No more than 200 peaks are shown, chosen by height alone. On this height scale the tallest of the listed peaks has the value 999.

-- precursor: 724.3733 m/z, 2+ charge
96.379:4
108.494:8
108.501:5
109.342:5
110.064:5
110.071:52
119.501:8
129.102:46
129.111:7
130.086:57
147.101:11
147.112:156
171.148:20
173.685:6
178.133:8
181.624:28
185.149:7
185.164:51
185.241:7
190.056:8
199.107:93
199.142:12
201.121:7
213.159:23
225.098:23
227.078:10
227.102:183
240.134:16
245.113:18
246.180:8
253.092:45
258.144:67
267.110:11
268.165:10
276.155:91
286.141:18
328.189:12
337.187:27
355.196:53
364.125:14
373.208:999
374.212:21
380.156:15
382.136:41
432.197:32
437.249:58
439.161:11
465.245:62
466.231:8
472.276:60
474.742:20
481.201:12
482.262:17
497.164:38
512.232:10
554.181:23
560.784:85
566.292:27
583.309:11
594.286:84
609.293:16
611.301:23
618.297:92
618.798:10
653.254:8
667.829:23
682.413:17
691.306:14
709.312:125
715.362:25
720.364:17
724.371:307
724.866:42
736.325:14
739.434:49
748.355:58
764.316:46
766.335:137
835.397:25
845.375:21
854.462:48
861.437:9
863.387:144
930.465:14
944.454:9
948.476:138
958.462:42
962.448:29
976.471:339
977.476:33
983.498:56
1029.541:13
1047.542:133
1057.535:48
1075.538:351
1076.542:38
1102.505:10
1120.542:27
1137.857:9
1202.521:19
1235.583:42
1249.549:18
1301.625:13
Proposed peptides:
* LVDHEDGPLVPEK (prob. 99%)
Modified residues: none
Calculated mass: 1446.7355 Da
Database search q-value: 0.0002
From protein: Probable methyltransferase PMT2 (At1g26850, B9DFI7)
Protein positions: 587-599
Precursor neutral mass: 1446.732 Da
Stretches of unproven order: none
Fragment ions: y1 +K (147.112), y2 +E (276.155), y3 +P (373.208), y4 +V (472.276), y6 +PL (682.413), y7 +G (739.434), y8 +D (854.462), y9 +E (983.498), y10 2+ +H (560.784), y11 +D (1235.583), y11 2+ (618.297), y12 2+ +V (667.829), b2 +LV (213.159), b3 +D (328.189), b4 +H (465.245), b5 +E (594.286), b6 +D (709.312), b7 +G (766.335), b8 +P (863.387), b8 2+ (432.197), b9 +L (976.471), b10 +V (1075.538), b12 +PE (1301.625), y1-H2O (129.102), y1-NH3 (130.086), y2-H2O (258.144), y3-H2O (355.196), y11-H2O 2+ (609.293), b6-H2O (691.306), b8-H2O (845.375), b9-H2O (958.462), b10-H2O (1057.535), a2 (185.164), a4 (437.249), a5 (566.292), a8 (835.397), a9 (948.476), a10 (1047.542), parent-H2O 2+ (715.362), parent 2+ (724.371), int. PE-CO (199.107), int. DH-CO (225.098), int. PE (227.102), int. DH (253.092), int. HE (267.110), int. GPL (268.165), int. DHE-H2O (364.125), int. DHE (382.136), int. VDHE (481.201), int. DHED (497.164), imm. H (110.071), y3 iso1 (374.212), y11 2+ iso1 (618.798), parent 2+ iso1 (724.866), b9 iso1 (977.476), b10 iso1 (1076.542)

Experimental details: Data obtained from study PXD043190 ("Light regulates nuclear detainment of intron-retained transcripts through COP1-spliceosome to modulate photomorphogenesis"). The sample material stems from Arabidopsis thaliana. The study asks how light and the E3 ligase COP1 control intron retention and nuclear detainment of intron-retained transcripts through the spliceosome during Arabidopsis seedling photomorphogenesis. For this proteomics part, tagged dominant cop1-6 suppressor proteins (DCS1–DCS6) were immunoprecipitated from overexpression lines, and co-purified proteins were identified to define the DCS interactomes and their links to the spliceosome. Sample conditions: genotype: DCS3 overexpression (HA tag); treatment: immunoprecipitation bait DCS3 (HA tag). Digestion was done with trypsin. Precursors were fragmented using HCD; instrument: Orbitrap Fusion.